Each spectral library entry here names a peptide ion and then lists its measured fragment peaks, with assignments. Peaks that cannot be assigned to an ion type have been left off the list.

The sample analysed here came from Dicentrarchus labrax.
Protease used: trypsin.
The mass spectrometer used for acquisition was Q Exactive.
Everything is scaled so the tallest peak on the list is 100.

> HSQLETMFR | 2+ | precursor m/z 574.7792
[84.045, 2] (imm(E-H2O))
[86.097, 38] (imm(L/I))
[101.071, 3] (imm(Q))
[102.055, 4] (imm(E))
[110.072, 100] (imm(H))
[120.081, 11] (imm(F))
[158.092, 3] (y1-NH3)
[175.119, 17] (y1)
[197.104, 5] (a2)
[216.098, 4] (internal SQ)
[225.098, 19] (b2)
[305.161, 4] (y2-NH3)
[322.188, 3] (y2)
[554.275, 4] (y4)
[565.776, 11] (parent-H2O++)
[683.318, 3] (y5)
[796.400, 10] (y6)
[924.462, 8] (y7)
[1011.494, 14] (y8)
Reliability: very strong

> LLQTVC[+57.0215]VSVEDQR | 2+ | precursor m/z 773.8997
[175.119, 26] (y1)
[199.180, 88] (a2)
[227.175, 37] (b2)
[242.150, 14] (internal LQ)
[244.092, 12] (internal DQ)
[286.151, 7] (y2-NH3)
[303.177, 75] (y2)
[355.231, 10] (b3)
[418.205, 7] (y3)
[438.271, 22] (b4-H2O)
[547.251, 8] (y4)
[733.345, 63] (y6)
[832.415, 25] (y7)
[992.446, 100] (y8)
[1091.513, 23] (y9)
[1192.566, 37] (y10)
Reliability: very strong

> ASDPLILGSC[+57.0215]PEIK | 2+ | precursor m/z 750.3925
[129.102, 14] (y1-H2O)
[130.086, 6] (y1-NH3)
[133.043, 7] (imm(C(cam)))
[141.066, 13] (b2-H2O)
[147.112, 14] (y1)
[183.149, 44] (internal PL-CO)
[185.092, 6] (internal DP-CO)
[211.144, 75] (internal PL)
[213.087, 6] (internal DP)
[227.102, 11] (internal PE)
[256.093, 10] (b3-H2O)
[260.197, 10] (y2)
[274.103, 7] (b3)
[324.228, 29] (internal PLI)
[326.171, 16] (internal DPL)
[340.187, 14] (internal PEI)
[371.156, 14] (b4)
[387.134, 6] (internal C[+57.0215]PE)
[413.202, 6] (internal SDPL)
[418.176, 5] (internal LGSC[+57.0215])
[456.245, 16] (a5)
[466.229, 8] (b5-H2O)
[484.240, 31] (b5)
[486.292, 40] (y4)
[579.312, 5] (b6-H2O)
[597.325, 22] (b6)
[646.321, 10] (y5)
[692.398, 5] (b7-H2O)
[710.405, 6] (b7)
[733.355, 15] (y6)
[790.375, 97] (y7)
[903.460, 100] (y8)
[1016.544, 31] (y9)
[1129.622, 8] (y10)
[1226.676, 11] (y11)
Reliability: very strong